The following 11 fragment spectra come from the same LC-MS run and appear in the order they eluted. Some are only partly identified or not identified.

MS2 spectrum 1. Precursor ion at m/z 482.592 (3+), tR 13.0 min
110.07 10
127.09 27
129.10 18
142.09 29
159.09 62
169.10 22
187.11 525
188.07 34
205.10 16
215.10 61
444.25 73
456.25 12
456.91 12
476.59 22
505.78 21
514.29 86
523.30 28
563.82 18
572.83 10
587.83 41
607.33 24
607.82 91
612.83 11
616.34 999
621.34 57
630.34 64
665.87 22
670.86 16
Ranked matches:
- DVGGQRSERKKW (confidence 90%)
Modifications: none; Molecular formula: C61H100N22O19; Calculated mass: 1444.7535 Da; Intensity explained: 83%; Bonds covered: 4 of 11; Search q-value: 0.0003; Precursor neutral mass: 1444.754 Da
Fragment matches: 205.10 is y1, 587.83 is y9++, 616.34 is y10++, 665.87 is y11++, 444.25 is y11+++, 215.10 is b2, 621.34 is b11++, 607.33 is y10-H2O++, 607.82 is y10-NH3++, 612.83 is b11-NH3++, 187.11 is a2, 476.59 is prec-H2O+++, 159.09 is immonium W

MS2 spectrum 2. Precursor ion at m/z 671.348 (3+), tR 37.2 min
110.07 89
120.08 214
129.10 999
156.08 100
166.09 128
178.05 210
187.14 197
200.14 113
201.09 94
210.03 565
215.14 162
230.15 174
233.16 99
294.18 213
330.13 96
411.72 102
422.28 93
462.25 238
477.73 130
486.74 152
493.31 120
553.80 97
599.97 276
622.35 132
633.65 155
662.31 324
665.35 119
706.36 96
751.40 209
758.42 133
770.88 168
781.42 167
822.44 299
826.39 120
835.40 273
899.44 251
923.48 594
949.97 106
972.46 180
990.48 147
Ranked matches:
- ITKEEASGSSVTAEEAKKF (confidence 90%)
Modifications: none; Molecular formula: C86H142N22O33; Calculated mass: 2011.0110 Da; Intensity explained: 64%; Bonds covered: 14 of 18; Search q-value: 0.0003; Organism: Homo sapiens; Precursor neutral mass: 2011.022 Da
Fragment matches: 166.09 is y1, 294.18 is y2, 422.28 is y3, 493.31 is y4, 622.35 is y5, 751.40 is y6, 822.44 is y7, 411.72 is y7++, 923.48 is y8, 462.25 is y8++, 706.36 is y14++, 770.88 is y15++, 835.40 is y16++, 899.44 is y17++, 599.97 is y17+++, 949.97 is y18++, 633.65 is y18+++, 215.14 is b2, 990.48 is b10, 826.39 is y16-H2O++, 972.46 is b10-H2O, 486.74 is b10-H2O++, 187.14 is a2, 665.35 is prec-H2O+++, 200.14 is AK internal, 201.09 is EA internal, 230.15 is TK internal, 330.13 is EEA internal, 120.08 is immonium F

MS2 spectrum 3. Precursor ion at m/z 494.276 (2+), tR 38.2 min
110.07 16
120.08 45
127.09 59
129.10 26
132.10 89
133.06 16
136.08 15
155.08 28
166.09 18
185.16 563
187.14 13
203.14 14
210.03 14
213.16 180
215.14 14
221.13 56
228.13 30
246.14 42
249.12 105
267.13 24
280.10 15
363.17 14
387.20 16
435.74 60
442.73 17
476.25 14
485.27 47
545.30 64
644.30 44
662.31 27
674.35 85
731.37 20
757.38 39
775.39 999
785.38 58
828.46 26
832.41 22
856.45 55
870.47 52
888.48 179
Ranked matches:
- VLTEREGAL (confidence 99%)
Modifications: none; Molecular formula: C42H74N12O15; Calculated mass: 986.5397 Da; Intensity explained: 77%; Bonds covered: 6 of 8; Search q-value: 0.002; Organism: Homo sapiens; Precursor neutral mass: 986.537 Da
Fragment matches: 132.10 is y1, 203.14 is y2, 545.30 is y5, 674.35 is y6, 775.39 is y7, 888.48 is y8, 213.16 is b2, 856.45 is b8, 757.38 is y7-H2O, 870.47 is y8-H2O, 435.74 is y8-H2O++, 185.16 is a2, 828.46 is a8, 485.27 is prec-H2O++, 187.14 is LT-CO internal, 215.14 is LT internal, 387.20 is TER internal

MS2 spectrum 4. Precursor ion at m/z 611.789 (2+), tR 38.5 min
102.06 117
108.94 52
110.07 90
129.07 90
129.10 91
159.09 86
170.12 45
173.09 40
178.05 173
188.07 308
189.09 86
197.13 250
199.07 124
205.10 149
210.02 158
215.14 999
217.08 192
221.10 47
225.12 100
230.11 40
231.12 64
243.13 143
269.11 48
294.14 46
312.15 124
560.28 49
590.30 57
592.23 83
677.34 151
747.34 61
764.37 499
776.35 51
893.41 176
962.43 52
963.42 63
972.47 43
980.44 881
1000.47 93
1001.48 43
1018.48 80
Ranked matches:
- EISESSRTQW (confidence 99%)
Modifications: none; Molecular formula: C51H79N15O20; Calculated mass: 1221.5626 Da; Intensity explained: 71%; Bonds covered: 6 of 9; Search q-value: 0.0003; Precursor neutral mass: 1221.563 Da
Fragment matches: 205.10 is y1, 590.30 is y4, 677.34 is y5, 764.37 is y6, 893.41 is y7, 980.44 is y8, 243.13 is b2, 1018.48 is b9, 747.34 is y6-NH3, 962.43 is y8-H2O, 963.42 is y8-NH3, 225.12 is b2-H2O, 312.15 is b3-H2O, 1000.47 is b9-H2O, 102.06 is a1, 215.14 is a2, 189.09 is SE-CO internal, 199.07 is SE-H2O internal, 217.08 is SE internal, 230.11 is TQ internal, 159.09 is immonium W

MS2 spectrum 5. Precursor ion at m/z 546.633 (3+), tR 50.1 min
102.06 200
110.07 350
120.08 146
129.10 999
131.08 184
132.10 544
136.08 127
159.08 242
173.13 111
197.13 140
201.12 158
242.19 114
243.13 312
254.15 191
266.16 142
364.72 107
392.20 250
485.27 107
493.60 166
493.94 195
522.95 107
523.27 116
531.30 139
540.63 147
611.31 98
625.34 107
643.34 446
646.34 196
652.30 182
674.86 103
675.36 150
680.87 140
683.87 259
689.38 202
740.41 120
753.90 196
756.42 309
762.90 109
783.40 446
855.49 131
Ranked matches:
- ASLKQDLVHKEQEL (confidence 99%)
Modifications: none; Molecular formula: C71H120N20O24; Calculated mass: 1636.8784 Da; Intensity explained: 69%; Bonds covered: 9 of 13; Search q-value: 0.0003; Organism: Homo sapiens; Precursor neutral mass: 1636.877 Da
Fragment matches: 132.10 is y1, 646.34 is y5, 783.40 is y6, 392.20 is y6++, 683.87 is y11++, 740.41 is y12++, 522.95 is y13+++, 159.08 is b2, 643.34 is b6, 756.42 is b7, 855.49 is b8, 689.38 is b12++, 753.90 is b13++, 243.13 is y2-H2O, 611.31 is y10-NH3++, 674.86 is y11-H2O++, 254.15 is b3-H2O, 680.87 is b12-NH3++, 131.08 is a2, 540.63 is prec-H2O+++, 173.13 is SL-CO internal, 201.12 is SL internal, 242.19 is LK internal, 266.16 is HK internal, 102.06 is immonium E, 110.07 is immonium H, 675.36 is y11-H2O++ M+1

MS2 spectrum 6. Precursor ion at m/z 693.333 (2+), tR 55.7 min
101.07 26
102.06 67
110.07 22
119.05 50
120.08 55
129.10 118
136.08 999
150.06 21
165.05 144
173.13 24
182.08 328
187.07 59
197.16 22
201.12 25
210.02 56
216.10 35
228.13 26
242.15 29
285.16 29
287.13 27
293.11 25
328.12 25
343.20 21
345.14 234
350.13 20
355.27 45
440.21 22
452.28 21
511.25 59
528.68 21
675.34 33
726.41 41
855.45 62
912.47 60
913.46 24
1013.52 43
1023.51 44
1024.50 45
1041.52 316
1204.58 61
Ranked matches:
- KLLNQEEGEYY (confidence 99%)
Modifications: none; Molecular formula: C62H92N14O22; Calculated mass: 1384.6511 Da; Intensity explained: 75%; Bonds covered: 6 of 10; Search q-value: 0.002; Precursor neutral mass: 1384.651 Da
Fragment matches: 182.08 is y1, 345.14 is y2, 355.27 is b3, 726.41 is b6, 855.45 is b7, 912.47 is b8, 1041.52 is b9, 1204.58 is b10, 452.28 is b4-NH3, 1023.51 is b9-H2O, 1024.50 is b9-NH3, 1013.52 is a9, 187.07 is EG internal, 228.13 is LN internal, 293.11 is EY internal, 350.13 is GEY internal, 101.07 is immonium Q, 102.06 is immonium E, 136.08 is immonium Y

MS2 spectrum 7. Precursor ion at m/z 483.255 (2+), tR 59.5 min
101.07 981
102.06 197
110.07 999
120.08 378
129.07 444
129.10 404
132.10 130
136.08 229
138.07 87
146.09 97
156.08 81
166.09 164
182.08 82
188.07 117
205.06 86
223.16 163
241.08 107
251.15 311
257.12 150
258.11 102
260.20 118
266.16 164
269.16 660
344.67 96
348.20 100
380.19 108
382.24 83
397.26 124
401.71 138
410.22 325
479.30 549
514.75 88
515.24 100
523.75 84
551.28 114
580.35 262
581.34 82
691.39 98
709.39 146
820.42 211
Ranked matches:
- GAQETPLHL (confidence 99%)
Modifications: none; Molecular formula: C42H68N12O14; Calculated mass: 964.4978 Da; Intensity explained: 63%; Bonds covered: 7 of 8; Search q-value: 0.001; Organism: Homo sapiens; Precursor neutral mass: 964.495 Da
Fragment matches: 132.10 is y1, 269.16 is y2, 382.24 is y3, 479.30 is y4, 580.35 is y5, 709.39 is y6, 129.07 is b2, 257.12 is b3, 251.15 is y2-H2O, 820.42 is y7-NH3, 410.22 is y7-H2O++, 101.07 is a2, 258.11 is QE internal, 348.20 is PLH internal, 102.06 is immonium E, 110.07 is immonium H

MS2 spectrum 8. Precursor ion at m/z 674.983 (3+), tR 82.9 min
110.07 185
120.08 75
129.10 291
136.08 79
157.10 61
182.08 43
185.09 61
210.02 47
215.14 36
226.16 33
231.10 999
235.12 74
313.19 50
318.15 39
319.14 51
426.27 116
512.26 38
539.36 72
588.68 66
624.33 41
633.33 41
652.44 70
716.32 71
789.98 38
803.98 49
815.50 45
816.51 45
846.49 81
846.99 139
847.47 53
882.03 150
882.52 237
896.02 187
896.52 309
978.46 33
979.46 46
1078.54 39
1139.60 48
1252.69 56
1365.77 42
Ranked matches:
- LGM[+15.9949]IMGLGGGM[+15.9949]DFDSKKAY (confidence 30%)
- LGM[+15.9949]IM[+15.9949]GLGGGMDFDSKKAY (confidence 25%)
Too few site-determining ions to place the modification firmly.
Precursor neutral mass: 2021.927 Da
Fragment matches, taking the likeliest candidate: 182.08 is y1, 318.15 is b3, 120.08 is immonium F, 136.08 is immonium Y

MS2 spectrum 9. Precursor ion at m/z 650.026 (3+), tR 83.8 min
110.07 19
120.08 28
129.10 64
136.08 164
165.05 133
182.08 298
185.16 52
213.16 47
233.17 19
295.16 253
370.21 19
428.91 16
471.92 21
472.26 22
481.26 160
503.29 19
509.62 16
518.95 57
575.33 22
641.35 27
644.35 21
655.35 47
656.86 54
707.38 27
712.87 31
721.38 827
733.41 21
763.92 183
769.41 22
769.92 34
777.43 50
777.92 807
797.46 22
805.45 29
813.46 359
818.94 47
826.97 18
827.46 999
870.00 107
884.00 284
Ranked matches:
- RTKGPDRLPAGYEIVLY (confidence 90%)
Modifications: none; Molecular formula: C89H142N24O25; Calculated mass: 1947.0578 Da; Intensity explained: 74%; Bonds covered: 7 of 16; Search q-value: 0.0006; Organism: Homo sapiens; Precursor neutral mass: 1947.056 Da
Fragment matches: 182.08 is y1, 295.16 is y2, 655.35 is b6, 575.33 is b11++, 656.86 is b12++, 721.38 is b13++, 777.92 is b14++, 827.46 is b15++, 884.00 is b16++, 712.87 is b13-NH3++, 769.41 is b14-NH3++, 818.94 is b15-NH3++, 644.35 is prec-NH3+++, 185.16 is IV-CO internal, 213.16 is IV internal, 136.08 is immonium Y, 769.92 is b14-NH3++ M+1

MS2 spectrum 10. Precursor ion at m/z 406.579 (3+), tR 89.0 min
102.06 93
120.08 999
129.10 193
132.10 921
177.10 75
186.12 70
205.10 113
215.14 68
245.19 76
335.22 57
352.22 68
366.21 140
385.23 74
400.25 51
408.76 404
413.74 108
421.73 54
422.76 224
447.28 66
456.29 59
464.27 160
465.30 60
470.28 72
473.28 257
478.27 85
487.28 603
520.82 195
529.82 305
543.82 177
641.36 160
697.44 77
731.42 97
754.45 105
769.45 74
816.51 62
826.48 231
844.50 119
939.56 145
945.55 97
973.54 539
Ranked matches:
- FGKLREIELL (confidence 99%)
Modifications: none; Molecular formula: C57H96N14O15; Calculated mass: 1216.7180 Da; Intensity explained: 61%; Bonds covered: 5 of 9; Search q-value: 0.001; Organism: Homo sapiens; Precursor neutral mass: 1216.715 Da
Fragment matches: 132.10 is y1, 245.19 is y2, 205.10 is b2, 731.42 is b6, 366.21 is b6++, 844.50 is b7, 422.76 is b7++, 973.54 is b8, 487.28 is b8++, 543.82 is b9++, 754.45 is y6-H2O, 478.27 is b8-H2O++, 177.10 is a2, 816.51 is a7, 945.55 is a8, 186.12 is GK internal, 102.06 is immonium E, 120.08 is immonium F

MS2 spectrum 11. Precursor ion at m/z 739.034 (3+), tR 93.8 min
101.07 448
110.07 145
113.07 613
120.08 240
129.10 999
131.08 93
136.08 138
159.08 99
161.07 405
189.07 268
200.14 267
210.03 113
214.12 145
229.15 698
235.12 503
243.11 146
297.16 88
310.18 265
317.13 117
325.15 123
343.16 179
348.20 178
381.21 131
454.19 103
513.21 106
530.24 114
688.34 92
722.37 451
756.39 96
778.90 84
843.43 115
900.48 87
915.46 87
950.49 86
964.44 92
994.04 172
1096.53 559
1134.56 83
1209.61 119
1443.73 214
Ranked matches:
- GMQNVEIPHLPQDFEVAKY (confidence 99%)
Modifications: none; Molecular formula: C100H151N25O30S; Calculated mass: 2214.0779 Da; Intensity explained: 51%; Bonds covered: 10 of 18; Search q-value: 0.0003; Organism: Homo sapiens; Precursor neutral mass: 2214.080 Da
Fragment matches: 310.18 is y2, 381.21 is y3, 756.39 is y6, 1096.53 is y9, 1209.61 is y10, 1443.73 is y12, 722.37 is y12++, 778.90 is y13++, 843.43 is y14++, 189.07 is b2, 317.13 is b3, 530.24 is b5, 513.21 is b5-NH3, 161.07 is a2, 325.15 is NVE-H2O internal, 343.16 is NVE internal, 348.20 is IPH internal, 688.34 is PHLPQD internal, 101.07 is immonium Q, 110.07 is immonium H, 120.08 is immonium F, 136.08 is immonium Y

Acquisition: The origin of the sample is Homo sapiens. The sample: material: prefrontal cortex, sarkosyl-insoluble filament extract; clinical group: FTLD-TDP type C; extract: sarkosyl-insoluble, chymotrypsin digest; fraction: 1. Protease: chymotrypsin. Instrument and fragmentation method: Q Exactive Plus, HCD.